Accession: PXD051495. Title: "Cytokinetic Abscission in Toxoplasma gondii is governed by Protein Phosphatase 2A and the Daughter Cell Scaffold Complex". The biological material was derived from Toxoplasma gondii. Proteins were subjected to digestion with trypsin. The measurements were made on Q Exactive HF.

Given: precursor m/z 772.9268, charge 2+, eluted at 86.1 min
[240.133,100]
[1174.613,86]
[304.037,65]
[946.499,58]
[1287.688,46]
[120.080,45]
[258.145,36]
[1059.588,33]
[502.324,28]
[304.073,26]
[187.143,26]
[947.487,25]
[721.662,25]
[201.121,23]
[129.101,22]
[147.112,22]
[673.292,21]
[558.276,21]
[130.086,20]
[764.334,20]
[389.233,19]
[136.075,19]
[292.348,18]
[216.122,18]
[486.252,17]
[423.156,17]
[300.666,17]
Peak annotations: 147.112 (y1 +K), 389.233 (y3 +LE), 502.324 (y4 +I), 946.499 (y8), 1059.588 (y9 +I), 1174.613 (y10 +D), 1287.688 (y11 +L), 258.145 (b3 +ASV), 486.252 (b5 +LD), 129.101 (y1-18), 130.086 (y1-17), 240.133 (b3-18)
Proposed sequence: ASVLDITDEVILEK - 0.99
Mods: none; Molecular formula: C68H117N15O25; Calculated mass: 1543.8345 Da; Precursor mass error: +2.9 ppm; Intensity explained: 56%; Backbone bonds with an ion: 7 of 13; Protein match: 60S acidic ribosomal protein P0 (RPP0, A0A125YFP1); Protein's organism: Toxoplasma gondii; Measured neutral mass: 1543.839 Da